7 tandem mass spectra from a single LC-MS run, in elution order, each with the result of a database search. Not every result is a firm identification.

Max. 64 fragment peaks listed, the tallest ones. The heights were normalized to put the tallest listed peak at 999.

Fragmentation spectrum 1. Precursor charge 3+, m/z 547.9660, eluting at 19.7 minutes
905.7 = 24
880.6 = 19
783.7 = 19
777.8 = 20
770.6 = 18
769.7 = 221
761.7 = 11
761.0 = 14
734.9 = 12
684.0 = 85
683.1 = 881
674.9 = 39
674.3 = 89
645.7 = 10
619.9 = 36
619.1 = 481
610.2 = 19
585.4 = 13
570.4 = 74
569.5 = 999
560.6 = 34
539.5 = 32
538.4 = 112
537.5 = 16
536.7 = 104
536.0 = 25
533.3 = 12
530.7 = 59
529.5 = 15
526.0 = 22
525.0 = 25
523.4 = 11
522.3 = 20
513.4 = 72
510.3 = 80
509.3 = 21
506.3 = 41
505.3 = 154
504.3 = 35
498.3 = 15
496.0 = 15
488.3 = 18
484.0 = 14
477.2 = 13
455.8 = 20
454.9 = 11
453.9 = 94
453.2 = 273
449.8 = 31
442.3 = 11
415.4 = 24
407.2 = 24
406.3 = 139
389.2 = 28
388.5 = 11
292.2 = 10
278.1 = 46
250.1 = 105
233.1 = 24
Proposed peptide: NYQVPVEVRPERR (probable, 90%)
Labelled peaks:
905.7 = 24 unknown
880.6 = 19 unknown
783.7 = 19 unknown
777.8 = 20 unknown
770.6 = 18 unknown
769.7 = 221 unknown
761.7 = 11 unknown
761.0 = 14 unknown
734.9 = 12 unknown
684.0 = 85 unknown
683.1 = 881 y11++
674.9 = 39 unknown
674.3 = 89 y11-H2O++ or y11-NH3++
645.7 = 10 unknown
619.9 = 36 unknown
619.1 = 481 y10++
610.2 = 19 unknown
585.4 = 13 unknown
570.4 = 74 unknown
569.5 = 999 y9++
560.6 = 34 unknown
539.5 = 32 unknown
538.4 = 112 unknown
537.5 = 16 unknown
536.7 = 104 unknown
536.0 = 25 unknown
533.3 = 12 unknown
530.7 = 59 unknown
529.5 = 15 unknown
526.0 = 22 unknown
525.0 = 25 unknown
523.4 = 11 unknown
522.3 = 20 unknown
513.4 = 72 unknown
510.3 = 80 unknown
509.3 = 21 unknown
506.3 = 41 b4 isotope
505.3 = 154 b4
504.3 = 35 unknown
498.3 = 15 unknown
496.0 = 15 unknown
488.3 = 18 unknown
484.0 = 14 unknown
477.2 = 13 unknown
455.8 = 20 unknown
454.9 = 11 unknown
453.9 = 94 unknown
453.2 = 273 unknown
449.8 = 31 unknown
442.3 = 11 unknown
415.4 = 24 unknown
407.2 = 24 b3 isotope
406.3 = 139 b3
389.2 = 28 b3-NH3
388.5 = 11 unknown
292.2 = 10 unknown
278.1 = 46 b2
250.1 = 105 a2
233.1 = 24 unknown

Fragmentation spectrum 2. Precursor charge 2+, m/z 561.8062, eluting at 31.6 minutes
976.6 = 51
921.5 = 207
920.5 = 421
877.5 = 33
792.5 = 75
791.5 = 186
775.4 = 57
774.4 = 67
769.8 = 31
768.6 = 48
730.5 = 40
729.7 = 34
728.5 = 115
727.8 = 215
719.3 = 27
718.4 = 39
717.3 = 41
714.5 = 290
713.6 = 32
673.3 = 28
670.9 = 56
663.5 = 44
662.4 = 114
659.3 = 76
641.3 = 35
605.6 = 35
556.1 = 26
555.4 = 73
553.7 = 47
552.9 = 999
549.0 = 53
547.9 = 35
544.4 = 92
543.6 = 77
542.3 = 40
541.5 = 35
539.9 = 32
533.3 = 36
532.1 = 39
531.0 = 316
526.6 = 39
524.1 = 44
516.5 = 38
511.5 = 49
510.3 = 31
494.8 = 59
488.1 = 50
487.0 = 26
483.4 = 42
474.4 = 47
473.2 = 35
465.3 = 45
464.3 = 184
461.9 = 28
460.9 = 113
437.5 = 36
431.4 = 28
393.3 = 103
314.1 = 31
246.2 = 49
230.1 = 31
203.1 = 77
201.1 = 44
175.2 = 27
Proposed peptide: TTEEVVAFVK (secure, 99%)
Labelled peaks:
976.6 = 51 b9
921.5 = 207 y8 isotope
920.5 = 421 y8
877.5 = 33 b8
792.5 = 75 y7 isotope
791.5 = 186 y7
775.4 = 57 unknown
774.4 = 67 y7-NH3
769.8 = 31 unknown
768.6 = 48 unknown
730.5 = 40 unknown
729.7 = 34 unknown
728.5 = 115 unknown
727.8 = 215 unknown
719.3 = 27 unknown
718.4 = 39 unknown
717.3 = 41 unknown
714.5 = 290 unknown
713.6 = 32 unknown
673.3 = 28 unknown
670.9 = 56 unknown
663.5 = 44 y6 isotope
662.4 = 114 y6
659.3 = 76 b6
641.3 = 35 b6-H2O
605.6 = 35 unknown
556.1 = 26 unknown
555.4 = 73 unknown
553.7 = 47 unknown
552.9 = 999 precursor-H2O++
549.0 = 53 unknown
547.9 = 35 unknown
544.4 = 92 unknown
543.6 = 77 unknown
542.3 = 40 b5-H2O
541.5 = 35 unknown
539.9 = 32 unknown
533.3 = 36 unknown
532.1 = 39 unknown
531.0 = 316 unknown
526.6 = 39 unknown
524.1 = 44 unknown
516.5 = 38 unknown
511.5 = 49 unknown
510.3 = 31 unknown
494.8 = 59 unknown
488.1 = 50 unknown
487.0 = 26 unknown
483.4 = 42 unknown
474.4 = 47 unknown
473.2 = 35 unknown
465.3 = 45 y4 isotope
464.3 = 184 y4
461.9 = 28 unknown
460.9 = 113 y8++
437.5 = 36 unknown
431.4 = 28 unknown
393.3 = 103 y3
314.1 = 31 b3-H2O
246.2 = 49 y2
230.1 = 31 unknown
203.1 = 77 b2
201.1 = 44 unknown
175.2 = 27 a2

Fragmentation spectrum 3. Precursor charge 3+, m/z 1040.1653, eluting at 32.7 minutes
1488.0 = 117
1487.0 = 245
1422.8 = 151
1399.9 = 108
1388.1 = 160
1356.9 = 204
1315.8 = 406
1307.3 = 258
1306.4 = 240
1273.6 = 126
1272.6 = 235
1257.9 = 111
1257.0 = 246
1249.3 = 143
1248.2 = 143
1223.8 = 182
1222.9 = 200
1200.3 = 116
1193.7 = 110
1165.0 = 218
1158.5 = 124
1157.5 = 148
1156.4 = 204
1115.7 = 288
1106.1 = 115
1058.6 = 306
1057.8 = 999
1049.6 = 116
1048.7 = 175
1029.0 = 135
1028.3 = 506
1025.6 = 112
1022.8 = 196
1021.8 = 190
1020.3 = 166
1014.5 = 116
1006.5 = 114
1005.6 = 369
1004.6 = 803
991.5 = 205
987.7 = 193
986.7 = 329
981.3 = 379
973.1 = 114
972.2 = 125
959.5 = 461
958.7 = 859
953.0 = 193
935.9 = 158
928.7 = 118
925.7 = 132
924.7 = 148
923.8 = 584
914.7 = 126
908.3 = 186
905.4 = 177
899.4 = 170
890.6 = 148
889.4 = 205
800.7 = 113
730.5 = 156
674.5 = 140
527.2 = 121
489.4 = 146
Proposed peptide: EDVYVLAHDDDR(cit)TERLADN(deam)TNANTIGAK (uncertain, 45%); else EDVYVLAHDDDR(cit)TERLADNTN(deam)ANTIGAK (outside chance, 15%); else EDVYVLAHDDDR(cit)TERLADNTNAN(deam)TIGAK (outside chance, 10%); else EDVYVLAHDDDRTER(cit)LADN(deam)TNANTIGAK (outside chance, 5%); else something unlisted (outside chance, 25%)
Positional isomers that this scan does not fully resolve.
Labelled peaks (best match):
1488.0 = 117 unknown
1487.0 = 245 b27++
1422.8 = 151 b25++
1399.9 = 108 unknown
1388.1 = 160 y25++
1356.9 = 204 unknown
1315.8 = 406 b23++
1307.3 = 258 unknown
1306.4 = 240 unknown
1273.6 = 126 b11 isotope
1272.6 = 235 b11
1257.9 = 111 unknown
1257.0 = 246 y23++
1249.3 = 143 unknown
1248.2 = 143 unknown
1223.8 = 182 unknown
1222.9 = 200 unknown
1200.3 = 116 unknown
1193.7 = 110 unknown
1165.0 = 218 y21++
1158.5 = 124 unknown
1157.5 = 148 unknown
1156.4 = 204 unknown
1115.7 = 288 b19++
1106.1 = 115 unknown
1058.6 = 306 unknown
1057.8 = 999 b18++
1049.6 = 116 unknown
1048.7 = 175 unknown
1029.0 = 135 unknown
1028.3 = 506 unknown
1025.6 = 112 unknown
1022.8 = 196 unknown
1021.8 = 190 unknown
1020.3 = 166 unknown
1014.5 = 116 unknown
1006.5 = 114 unknown
1005.6 = 369 y10 isotope
1004.6 = 803 y10
991.5 = 205 unknown
987.7 = 193 unknown
986.7 = 329 unknown
981.3 = 379 y18++
973.1 = 114 unknown
972.2 = 125 unknown
959.5 = 461 unknown
958.7 = 859 unknown
953.0 = 193 unknown
935.9 = 158 unknown
928.7 = 118 unknown
925.7 = 132 unknown
924.7 = 148 unknown
923.8 = 584 y17++
914.7 = 126 unknown
908.3 = 186 unknown
905.4 = 177 unknown
899.4 = 170 b15-H2O++ or a8
890.6 = 148 unknown
889.4 = 205 y9
800.7 = 113 unknown
730.5 = 156 y14++
674.5 = 140 y7
527.2 = 121 unknown
489.4 = 146 y5

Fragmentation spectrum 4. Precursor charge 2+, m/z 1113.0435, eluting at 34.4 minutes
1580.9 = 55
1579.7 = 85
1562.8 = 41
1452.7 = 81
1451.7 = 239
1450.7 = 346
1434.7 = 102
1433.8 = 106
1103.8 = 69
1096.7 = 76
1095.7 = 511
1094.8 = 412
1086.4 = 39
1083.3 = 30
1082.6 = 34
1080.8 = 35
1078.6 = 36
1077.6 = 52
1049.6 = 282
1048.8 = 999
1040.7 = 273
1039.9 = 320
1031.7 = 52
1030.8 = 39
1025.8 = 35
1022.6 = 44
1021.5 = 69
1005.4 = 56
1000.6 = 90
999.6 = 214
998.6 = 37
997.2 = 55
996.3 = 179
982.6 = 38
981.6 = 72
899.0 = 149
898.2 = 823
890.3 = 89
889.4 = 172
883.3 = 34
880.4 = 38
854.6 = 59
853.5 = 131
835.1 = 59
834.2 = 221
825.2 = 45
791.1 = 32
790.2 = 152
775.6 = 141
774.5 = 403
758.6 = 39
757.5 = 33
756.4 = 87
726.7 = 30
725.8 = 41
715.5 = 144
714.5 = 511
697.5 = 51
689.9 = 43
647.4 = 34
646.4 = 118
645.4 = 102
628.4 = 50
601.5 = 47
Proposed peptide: NISDSEAEVSRFDEAIARSK picked at isotope +1 (probable, 85%); else N(deam)ISDSEAEVSRFDEAIARSK (outside chance, 15%)
Either deamidation, or the instrument picked a heavier isotope.
Labelled peaks (best match):
1580.9 = 55 b14 isotope
1579.7 = 85 b14
1562.8 = 41 b14-NH3
1452.7 = 81 unknown
1451.7 = 239 b13 isotope
1450.7 = 346 b13
1434.7 = 102 unknown
1433.8 = 106 unknown
1103.8 = 69 unknown
1096.7 = 76 unknown
1095.7 = 511 unknown
1094.8 = 412 unknown
1086.4 = 39 unknown
1083.3 = 30 unknown
1082.6 = 34 unknown
1080.8 = 35 unknown
1078.6 = 36 unknown
1077.6 = 52 unknown
1049.6 = 282 unknown
1048.8 = 999 unknown
1040.7 = 273 unknown
1039.9 = 320 unknown
1031.7 = 52 unknown
1030.8 = 39 unknown
1025.8 = 35 unknown
1022.6 = 44 unknown
1021.5 = 69 unknown
1005.4 = 56 unknown
1000.6 = 90 unknown
999.6 = 214 unknown
998.6 = 37 unknown
997.2 = 55 unknown
996.3 = 179 b18++
982.6 = 38 unknown
981.6 = 72 unknown
899.0 = 149 unknown
898.2 = 823 y16++
890.3 = 89 y8 isotope
889.4 = 172 y8
883.3 = 34 unknown
880.4 = 38 unknown
854.6 = 59 unknown
853.5 = 131 unknown
835.1 = 59 unknown
834.2 = 221 unknown
825.2 = 45 unknown
791.1 = 32 unknown
790.2 = 152 y14++
775.6 = 141 y7 isotope
774.5 = 403 y7
758.6 = 39 unknown
757.5 = 33 unknown
756.4 = 87 y7-H2O
726.7 = 30 unknown
725.8 = 41 unknown
715.5 = 144 unknown
714.5 = 511 unknown
697.5 = 51 unknown
689.9 = 43 y12++
647.4 = 34 b6 isotope
646.4 = 118 b6
645.4 = 102 y6
628.4 = 50 unknown
601.5 = 47 unknown

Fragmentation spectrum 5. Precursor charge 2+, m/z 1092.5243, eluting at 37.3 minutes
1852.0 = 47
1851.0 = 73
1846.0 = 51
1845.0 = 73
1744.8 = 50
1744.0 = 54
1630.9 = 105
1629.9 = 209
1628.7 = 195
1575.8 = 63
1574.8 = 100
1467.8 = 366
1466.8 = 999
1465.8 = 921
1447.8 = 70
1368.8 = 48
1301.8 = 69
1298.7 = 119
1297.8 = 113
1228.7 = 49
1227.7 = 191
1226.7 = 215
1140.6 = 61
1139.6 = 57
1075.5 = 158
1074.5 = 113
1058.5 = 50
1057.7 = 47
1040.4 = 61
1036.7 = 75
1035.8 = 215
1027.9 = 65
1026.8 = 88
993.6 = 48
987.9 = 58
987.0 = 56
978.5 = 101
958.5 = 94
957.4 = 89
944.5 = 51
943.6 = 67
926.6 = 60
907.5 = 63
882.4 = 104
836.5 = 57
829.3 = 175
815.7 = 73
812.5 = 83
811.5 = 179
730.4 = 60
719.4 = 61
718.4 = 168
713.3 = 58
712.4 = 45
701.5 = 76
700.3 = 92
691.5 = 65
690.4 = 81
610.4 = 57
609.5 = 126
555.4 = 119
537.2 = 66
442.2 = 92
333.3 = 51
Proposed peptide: LPQTDYPAASEQASDYISVK picked at isotope +1 (probable, 90%)
Labelled peaks:
1852.0 = 47 b17 isotope
1851.0 = 73 b17
1846.0 = 51 y17 isotope
1845.0 = 73 y17
1744.8 = 50 y16 isotope
1744.0 = 54 y16
1630.9 = 105 unknown
1629.9 = 209 y15 isotope
1628.7 = 195 y15
1575.8 = 63 b15 isotope
1574.8 = 100 b15
1467.8 = 366 unknown
1466.8 = 999 y14 isotope
1465.8 = 921 y14
1447.8 = 70 y14-H2O
1368.8 = 48 y13
1301.8 = 69 b12
1298.7 = 119 unknown
1297.8 = 113 y12
1228.7 = 49 unknown
1227.7 = 191 y11 isotope
1226.7 = 215 y11
1140.6 = 61 unknown
1139.6 = 57 y10
1075.5 = 158 unknown
1074.5 = 113 unknown
1058.5 = 50 unknown
1057.7 = 47 unknown
1040.4 = 61 unknown
1036.7 = 75 unknown
1035.8 = 215 y19++
1027.9 = 65 unknown
1026.8 = 88 y19-H2O++ or b10-H2O
993.6 = 48 y9-NH3
987.9 = 58 unknown
987.0 = 56 y18++
978.5 = 101 unknown
958.5 = 94 unknown
957.4 = 89 b9
944.5 = 51 unknown
943.6 = 67 unknown
926.6 = 60 unknown
907.5 = 63 unknown
882.4 = 104 y8
836.5 = 57 unknown
829.3 = 175 unknown
815.7 = 73 unknown
812.5 = 83 y7 isotope
811.5 = 179 y7
730.4 = 60 unknown
719.4 = 61 b6 isotope
718.4 = 168 b6
713.3 = 58 unknown
712.4 = 45 unknown
701.5 = 76 unknown
700.3 = 92 b6-H2O
691.5 = 65 unknown
690.4 = 81 a6
610.4 = 57 y5 isotope
609.5 = 126 y5
555.4 = 119 b5
537.2 = 66 b5-H2O
442.2 = 92 unknown
333.3 = 51 y3

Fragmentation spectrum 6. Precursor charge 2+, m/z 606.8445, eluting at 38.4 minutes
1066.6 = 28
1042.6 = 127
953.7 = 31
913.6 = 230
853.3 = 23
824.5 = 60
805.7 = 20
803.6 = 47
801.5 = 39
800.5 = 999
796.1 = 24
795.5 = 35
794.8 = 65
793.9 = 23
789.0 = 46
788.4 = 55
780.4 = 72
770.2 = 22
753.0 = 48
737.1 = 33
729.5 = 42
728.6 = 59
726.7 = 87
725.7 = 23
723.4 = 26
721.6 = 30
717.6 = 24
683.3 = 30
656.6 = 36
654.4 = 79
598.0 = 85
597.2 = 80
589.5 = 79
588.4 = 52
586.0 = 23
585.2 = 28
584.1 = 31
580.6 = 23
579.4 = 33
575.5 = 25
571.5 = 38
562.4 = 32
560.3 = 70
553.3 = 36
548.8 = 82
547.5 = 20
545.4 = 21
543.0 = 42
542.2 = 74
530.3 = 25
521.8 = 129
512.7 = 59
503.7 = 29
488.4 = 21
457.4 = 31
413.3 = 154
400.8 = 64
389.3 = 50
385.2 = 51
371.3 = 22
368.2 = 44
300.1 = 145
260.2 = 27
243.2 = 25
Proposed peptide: GIELPNTVELK (secure, 99%)
Labelled peaks:
1066.6 = 28 b10
1042.6 = 127 y9
953.7 = 31 b9
913.6 = 230 y8
853.3 = 23 unknown
824.5 = 60 b8
805.7 = 20 unknown
803.6 = 47 unknown
801.5 = 39 y7 isotope
800.5 = 999 y7
796.1 = 24 unknown
795.5 = 35 unknown
794.8 = 65 unknown
793.9 = 23 unknown
789.0 = 46 unknown
788.4 = 55 unknown
780.4 = 72 unknown
770.2 = 22 unknown
753.0 = 48 unknown
737.1 = 33 unknown
729.5 = 42 unknown
728.6 = 59 unknown
726.7 = 87 unknown
725.7 = 23 unknown
723.4 = 26 unknown
721.6 = 30 unknown
717.6 = 24 unknown
683.3 = 30 unknown
656.6 = 36 unknown
654.4 = 79 unknown
598.0 = 85 precursor-H2O++
597.2 = 80 unknown
589.5 = 79 y5
588.4 = 52 unknown
586.0 = 23 unknown
585.2 = 28 unknown
584.1 = 31 unknown
580.6 = 23 unknown
579.4 = 33 unknown
575.5 = 25 unknown
571.5 = 38 y5-H2O
562.4 = 32 unknown
560.3 = 70 unknown
553.3 = 36 unknown
548.8 = 82 unknown
547.5 = 20 unknown
545.4 = 21 unknown
543.0 = 42 unknown
542.2 = 74 unknown
530.3 = 25 unknown
521.8 = 129 y9++
512.7 = 59 unknown
503.7 = 29 unknown
488.4 = 21 y4
457.4 = 31 unknown
413.3 = 154 b4
400.8 = 64 unknown
389.3 = 50 y3
385.2 = 51 a4
371.3 = 22 y3-H2O
368.2 = 44 unknown
300.1 = 145 b3
260.2 = 27 y2
243.2 = 25 y2-NH3

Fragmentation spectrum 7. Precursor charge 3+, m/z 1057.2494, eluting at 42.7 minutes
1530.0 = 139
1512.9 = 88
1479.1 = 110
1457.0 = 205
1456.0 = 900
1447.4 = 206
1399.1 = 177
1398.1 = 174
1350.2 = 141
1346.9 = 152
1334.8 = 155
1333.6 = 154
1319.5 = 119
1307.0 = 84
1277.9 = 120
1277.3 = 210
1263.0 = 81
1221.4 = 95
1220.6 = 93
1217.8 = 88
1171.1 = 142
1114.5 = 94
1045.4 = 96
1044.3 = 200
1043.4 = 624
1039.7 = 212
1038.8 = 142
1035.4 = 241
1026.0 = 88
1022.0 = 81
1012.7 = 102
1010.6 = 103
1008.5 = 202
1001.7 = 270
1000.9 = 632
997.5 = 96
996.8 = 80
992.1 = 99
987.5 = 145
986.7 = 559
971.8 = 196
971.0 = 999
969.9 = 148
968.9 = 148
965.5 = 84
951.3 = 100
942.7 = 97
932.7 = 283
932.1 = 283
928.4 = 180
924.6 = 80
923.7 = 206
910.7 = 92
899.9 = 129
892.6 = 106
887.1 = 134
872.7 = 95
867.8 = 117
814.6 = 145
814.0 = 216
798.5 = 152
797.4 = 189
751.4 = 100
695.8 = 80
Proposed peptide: LVPGEGRIVVNN(deam)REISEHIPSAALIEDIK (outside chance, 25%); else LVPGEGRIVVN(deam)NREISEHIPSAALIEDIK (outside chance, 15%); else something unlisted (uncertain, 60%)
Positional isomers that this scan does not fully resolve.
Labelled peaks (best match):
1530.0 = 139 unknown
1512.9 = 88 unknown
1479.1 = 110 unknown
1457.0 = 205 unknown
1456.0 = 900 b27++
1447.4 = 206 unknown
1399.1 = 177 unknown
1398.1 = 174 unknown
1350.2 = 141 unknown
1346.9 = 152 unknown
1334.8 = 155 unknown
1333.6 = 154 b25++
1319.5 = 119 unknown
1307.0 = 84 unknown
1277.9 = 120 unknown
1277.3 = 210 b24++
1263.0 = 81 unknown
1221.4 = 95 unknown
1220.6 = 93 b23++
1217.8 = 88 unknown
1171.1 = 142 unknown
1114.5 = 94 unknown
1045.4 = 96 unknown
1044.3 = 200 unknown
1043.4 = 624 unknown
1039.7 = 212 unknown
1038.8 = 142 unknown
1035.4 = 241 unknown
1026.0 = 88 unknown
1022.0 = 81 unknown
1012.7 = 102 unknown
1010.6 = 103 unknown
1008.5 = 202 unknown
1001.7 = 270 unknown
1000.9 = 632 b18++
997.5 = 96 unknown
996.8 = 80 unknown
992.1 = 99 unknown
987.5 = 145 unknown
986.7 = 559 y27+++
971.8 = 196 unknown
971.0 = 999 b27+++
969.9 = 148 unknown
968.9 = 148 unknown
965.5 = 84 unknown
951.3 = 100 unknown
942.7 = 97 unknown
932.7 = 283 b17++ or b26+++
932.1 = 283 unknown
928.4 = 180 unknown
924.6 = 80 unknown
923.7 = 206 unknown
910.7 = 92 unknown
899.9 = 129 unknown
892.6 = 106 unknown
887.1 = 134 unknown
872.7 = 95 y8
867.8 = 117 unknown
814.6 = 145 unknown
814.0 = 216 unknown
798.5 = 152 unknown
797.4 = 189 unknown
751.4 = 100 unknown
695.8 = 80 unknown

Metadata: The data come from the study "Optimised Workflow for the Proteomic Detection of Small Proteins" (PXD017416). Sample from Bacillus subtilis subsp. subtilis str. 168. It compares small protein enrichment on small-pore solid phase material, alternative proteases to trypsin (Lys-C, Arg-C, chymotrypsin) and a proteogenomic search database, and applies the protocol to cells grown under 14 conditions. Experimental condition: strain: 168 trp+; material: cells (intracellular proteins); extract: Lys-C digest; method: LTQ Orbitrap Elite, CID. The digest was prepared with trypsin. Note that fragmentation was by CID. Fragment masses are of low resolution, good to about 0.5 m/z.